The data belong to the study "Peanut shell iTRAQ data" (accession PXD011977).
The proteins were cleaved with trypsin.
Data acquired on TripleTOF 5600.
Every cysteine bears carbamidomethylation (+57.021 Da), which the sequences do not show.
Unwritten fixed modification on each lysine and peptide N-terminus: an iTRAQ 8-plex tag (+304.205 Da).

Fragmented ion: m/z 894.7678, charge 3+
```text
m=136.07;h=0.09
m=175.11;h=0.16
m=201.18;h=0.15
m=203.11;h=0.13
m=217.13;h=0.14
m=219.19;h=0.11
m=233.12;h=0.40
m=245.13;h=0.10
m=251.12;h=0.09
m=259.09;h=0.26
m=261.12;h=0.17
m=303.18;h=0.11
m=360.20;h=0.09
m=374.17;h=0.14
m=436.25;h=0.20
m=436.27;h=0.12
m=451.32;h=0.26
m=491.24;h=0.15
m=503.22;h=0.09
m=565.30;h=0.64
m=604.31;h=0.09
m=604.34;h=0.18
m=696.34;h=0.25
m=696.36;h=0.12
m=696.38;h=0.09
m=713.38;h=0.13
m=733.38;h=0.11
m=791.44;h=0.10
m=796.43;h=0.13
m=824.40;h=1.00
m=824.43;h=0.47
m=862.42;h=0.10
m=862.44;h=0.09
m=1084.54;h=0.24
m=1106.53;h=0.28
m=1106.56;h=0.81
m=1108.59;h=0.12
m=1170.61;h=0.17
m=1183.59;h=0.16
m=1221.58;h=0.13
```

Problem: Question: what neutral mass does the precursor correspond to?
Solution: That works out to 2681.282 Da: (m/z − 1.00728) × 3.

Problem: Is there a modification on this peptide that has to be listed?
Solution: No reportable modification.

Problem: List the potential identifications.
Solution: MEMQPYVFMDPFEELGMGAR 99%

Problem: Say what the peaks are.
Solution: b4 (824.40), b2 (565.30), y10 (1106.53), b3 (696.34), b6 (1084.54), b1 (436.25), b7 (1183.59), y5 (491.24), int PFE (374.17), y11 (1221.58), y7 (733.38), y3 (303.18), y8 (862.42), y6 (604.31), int PYV (360.20)